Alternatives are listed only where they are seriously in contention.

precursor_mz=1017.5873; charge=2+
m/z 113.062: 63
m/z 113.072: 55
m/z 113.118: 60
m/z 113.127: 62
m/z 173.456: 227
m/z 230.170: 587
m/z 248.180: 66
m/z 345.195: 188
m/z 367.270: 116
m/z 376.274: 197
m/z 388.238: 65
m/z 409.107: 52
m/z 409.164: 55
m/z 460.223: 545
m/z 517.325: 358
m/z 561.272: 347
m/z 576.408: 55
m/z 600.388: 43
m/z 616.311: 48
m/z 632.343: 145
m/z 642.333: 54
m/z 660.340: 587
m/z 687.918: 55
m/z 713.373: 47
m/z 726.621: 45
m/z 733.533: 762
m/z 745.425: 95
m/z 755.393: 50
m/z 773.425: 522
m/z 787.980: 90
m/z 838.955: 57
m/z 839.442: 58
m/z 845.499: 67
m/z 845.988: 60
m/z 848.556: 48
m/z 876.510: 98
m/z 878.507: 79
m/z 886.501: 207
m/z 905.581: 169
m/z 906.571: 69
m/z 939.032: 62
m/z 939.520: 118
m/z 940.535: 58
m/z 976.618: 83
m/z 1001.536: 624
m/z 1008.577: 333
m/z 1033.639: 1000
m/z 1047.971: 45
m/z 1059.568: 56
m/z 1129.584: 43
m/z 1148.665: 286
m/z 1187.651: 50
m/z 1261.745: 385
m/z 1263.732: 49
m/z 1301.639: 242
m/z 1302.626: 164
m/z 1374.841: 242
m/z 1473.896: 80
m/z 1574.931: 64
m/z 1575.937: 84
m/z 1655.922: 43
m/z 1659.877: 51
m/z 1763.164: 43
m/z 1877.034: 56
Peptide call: (+229.16)-DDTVILDGAGDK(+229.16)K(+229.16), probability 0.99
Modified residues: a TMT 6/10/11-plex tag on the N-terminus, a TMT 6/10/11-plex tag on K12 and a TMT 6/10/11-plex tag on K13
Formula: C80[13C]12H155N18[15N]3O29
Calculated mass: 2033.1613 Da
Explained intensity: 79%
Bond coverage: 12 of 12
Measured neutral mass: 2033.160 Da
Stretches of unproven order: none
Interpreted peaks: 230.170 [tag ion], 345.195 [b1], 376.274 [y1], 460.223 [b2], 517.325 [y6++], 561.272 [b3], 632.343 [a4], 642.333 [b4-H2O], 660.340 [b4], 687.918 [y9++], 733.533 [y2], 745.425 [a5], 773.425 [b5], 787.980 [y11++], 845.499 [y12++], 848.556 [y3], 886.501 [b6], 905.581 [y4], 976.618 [y5], 1001.536 [b7], 1008.577 [precursor-H2O++], 1033.639 [y6], 1129.584 [b9], 1148.665 [y7], 1261.745 [y8], 1301.639 [b11], 1374.841 [y9], 1473.896 [y10], 1574.931 [y11], 1575.937 [y11 isotope]

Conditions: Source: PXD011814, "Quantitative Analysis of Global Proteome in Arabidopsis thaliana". Sample species: Arabidopsis thaliana. Digestion: trypsin. Mass spectrometer Q Exactive, fragmentation HCD.